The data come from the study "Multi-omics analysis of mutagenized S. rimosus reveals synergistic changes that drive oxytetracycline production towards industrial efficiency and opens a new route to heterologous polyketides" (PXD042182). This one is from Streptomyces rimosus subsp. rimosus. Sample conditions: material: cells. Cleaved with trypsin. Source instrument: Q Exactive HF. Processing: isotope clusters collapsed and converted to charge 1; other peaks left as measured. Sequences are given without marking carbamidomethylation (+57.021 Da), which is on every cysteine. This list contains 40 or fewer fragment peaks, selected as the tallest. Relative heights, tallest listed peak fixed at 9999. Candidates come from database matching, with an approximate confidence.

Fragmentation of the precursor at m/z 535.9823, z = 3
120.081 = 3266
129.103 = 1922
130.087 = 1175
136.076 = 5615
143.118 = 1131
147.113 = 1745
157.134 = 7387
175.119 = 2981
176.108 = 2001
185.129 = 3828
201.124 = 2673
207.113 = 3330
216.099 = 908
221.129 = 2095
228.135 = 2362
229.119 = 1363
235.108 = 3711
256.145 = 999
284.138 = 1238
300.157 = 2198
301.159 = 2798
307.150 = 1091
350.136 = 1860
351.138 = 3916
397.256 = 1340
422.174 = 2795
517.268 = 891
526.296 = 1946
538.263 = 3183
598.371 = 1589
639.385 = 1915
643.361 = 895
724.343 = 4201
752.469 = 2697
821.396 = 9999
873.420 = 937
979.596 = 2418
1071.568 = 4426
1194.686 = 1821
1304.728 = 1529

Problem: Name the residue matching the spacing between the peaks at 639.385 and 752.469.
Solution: Gap 113.084: leucine or isoleucine (L/I), residue mass 113.084.

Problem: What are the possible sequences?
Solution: AIVQSQGGILLEHLK
Confidence: confident, 99%
Next best: none in contention

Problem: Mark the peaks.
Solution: 129.10 (y1-H2O); 130.09 (y1-NH3); 147.11 (y1); 157.13 (a2); 185.13 (b2); 228.14 (int(GGI)); 397.26 (y3); 526.30 (y4); 639.39 (y5); 752.47 (y6); 979.60 (y9); 1194.69 (y11); 1304.73 (y12-H2O)

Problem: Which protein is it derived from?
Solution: Acetyl-coenzyme A synthetase (acsA4, A0ABY3ZBS0), residues 294 to 308.

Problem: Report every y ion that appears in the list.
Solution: y1, y3, y4, y5, y6, y9 and y11.

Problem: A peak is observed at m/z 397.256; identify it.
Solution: m/z 397.256: y3, the last 3 residues (HLK), charge 1+.

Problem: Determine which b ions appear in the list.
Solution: b2.